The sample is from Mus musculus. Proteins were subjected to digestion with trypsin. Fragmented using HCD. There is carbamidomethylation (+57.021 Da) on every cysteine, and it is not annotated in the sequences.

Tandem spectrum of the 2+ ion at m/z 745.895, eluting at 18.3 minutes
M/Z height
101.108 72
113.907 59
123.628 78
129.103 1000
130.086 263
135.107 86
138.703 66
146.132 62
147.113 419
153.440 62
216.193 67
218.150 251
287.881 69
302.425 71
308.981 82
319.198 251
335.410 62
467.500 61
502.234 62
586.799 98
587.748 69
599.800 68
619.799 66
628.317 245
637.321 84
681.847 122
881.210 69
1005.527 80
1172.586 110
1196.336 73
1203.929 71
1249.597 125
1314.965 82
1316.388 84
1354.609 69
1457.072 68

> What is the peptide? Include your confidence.
KLEDDRSSLQTAK [secure]

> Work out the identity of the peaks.
mz,ion
129.103,y1-H2O
147.113,y1
130.086,y1-NH3
218.150,y2
319.198,y3
628.317,b11-H2O²⁺
1249.597,y11
681.847,y12²⁺
1172.586,b10
586.799,b10²⁺
637.321,b11²⁺
1005.527,y9
101.108,a1